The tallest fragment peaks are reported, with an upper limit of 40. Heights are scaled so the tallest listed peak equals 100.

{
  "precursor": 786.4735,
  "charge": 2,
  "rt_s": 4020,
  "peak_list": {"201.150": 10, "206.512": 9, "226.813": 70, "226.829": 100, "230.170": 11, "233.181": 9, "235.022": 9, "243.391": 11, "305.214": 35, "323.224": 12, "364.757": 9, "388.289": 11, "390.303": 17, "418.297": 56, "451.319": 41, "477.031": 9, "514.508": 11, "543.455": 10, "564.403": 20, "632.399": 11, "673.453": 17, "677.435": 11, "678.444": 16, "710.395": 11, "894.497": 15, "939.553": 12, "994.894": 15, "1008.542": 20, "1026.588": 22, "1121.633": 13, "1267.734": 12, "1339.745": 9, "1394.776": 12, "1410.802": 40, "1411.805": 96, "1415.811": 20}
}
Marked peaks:
  451.319 y1
  564.403 y2
  678.444 y3
  939.553 y6
  1026.588 y7
  418.297 b1
  894.497 b6
  1008.542 b7
  1121.633 b8
  390.303 a1
  305.214 cleaved tag
Sequence: [TMTpro]-IQSGGFNLK[TMTpro] [99%]
Elemental formula: C59[13C]14H120N14[15N]4O19; Theoretical neutral mass: 1570.9328 Da; Precursor mass error: -0.2 ppm; Matched intensity: 33%; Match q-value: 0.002; Stretches of unproven order: G4-F6

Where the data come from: Peptides were produced with trypsin as the protease. Data were collected on Orbitrap Fusion Lumos.